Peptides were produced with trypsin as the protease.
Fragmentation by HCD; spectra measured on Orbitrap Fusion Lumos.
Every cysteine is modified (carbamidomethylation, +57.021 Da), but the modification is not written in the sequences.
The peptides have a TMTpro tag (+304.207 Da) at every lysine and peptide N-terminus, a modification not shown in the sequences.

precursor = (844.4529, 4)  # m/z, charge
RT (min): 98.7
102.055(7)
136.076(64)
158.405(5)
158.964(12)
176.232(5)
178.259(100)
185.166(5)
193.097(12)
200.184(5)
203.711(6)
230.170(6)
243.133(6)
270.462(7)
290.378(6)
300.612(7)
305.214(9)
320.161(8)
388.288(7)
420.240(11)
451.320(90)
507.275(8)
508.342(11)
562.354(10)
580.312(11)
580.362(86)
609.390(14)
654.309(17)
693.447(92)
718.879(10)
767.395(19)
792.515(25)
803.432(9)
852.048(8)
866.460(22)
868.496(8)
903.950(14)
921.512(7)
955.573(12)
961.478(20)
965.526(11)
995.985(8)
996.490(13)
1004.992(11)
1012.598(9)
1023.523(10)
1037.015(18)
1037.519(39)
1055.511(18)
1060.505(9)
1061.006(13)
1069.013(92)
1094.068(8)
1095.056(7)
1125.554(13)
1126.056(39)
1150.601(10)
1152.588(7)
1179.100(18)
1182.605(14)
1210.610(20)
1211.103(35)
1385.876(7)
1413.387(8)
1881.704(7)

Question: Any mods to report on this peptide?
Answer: Yes, it has oxidation on M3.

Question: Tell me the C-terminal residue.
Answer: K, that is, lysine.

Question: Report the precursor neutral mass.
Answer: 3373.782 Da, calculated as (m/z − 1.00728) × 4.

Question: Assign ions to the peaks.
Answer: 102.055 = imm(E), 136.076 = imm(Y), 243.133 = int(EI), 305.214 = cleaved tag, 320.161 = int(GYV), 420.240 = b1, 451.320 = y1, 507.275 = b2, 562.354 = y2-H2O, 580.362 = y2, 654.309 = b3, 693.447 = y3, 718.879 = b9²⁺, 767.395 = b4, 792.515 = y4, 866.460 = b5, 903.950 = b13²⁺, 955.573 = y5, 965.526 = b6, 995.985 = b16-NH3²⁺, 996.490 = b16-NH3²⁺ iso1, 1012.598 = y6, 1060.505 = b17-NH3²⁺, 1061.006 = b17-NH3²⁺ iso1, 1069.013 = b17²⁺, 1125.554 = b18²⁺, 1210.610 = b20²⁺, 1211.103 = b20²⁺ iso1

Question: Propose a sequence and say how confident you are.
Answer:
  DSM(+15.99)IVVWERPASDGGSEILGYVLEK - 99%

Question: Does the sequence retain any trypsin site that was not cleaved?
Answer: No, none.

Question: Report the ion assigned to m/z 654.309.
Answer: What appears at m/z 654.309 is b3, namely the first 3 residues (DSM), charge 1+.

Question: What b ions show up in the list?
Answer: b1, b2, b3, b4, b5, b6, b9, b13, b17, b18 and b20.

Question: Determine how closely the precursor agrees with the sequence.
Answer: Error in ppm: +3.0 (calculated m/z 844.4504).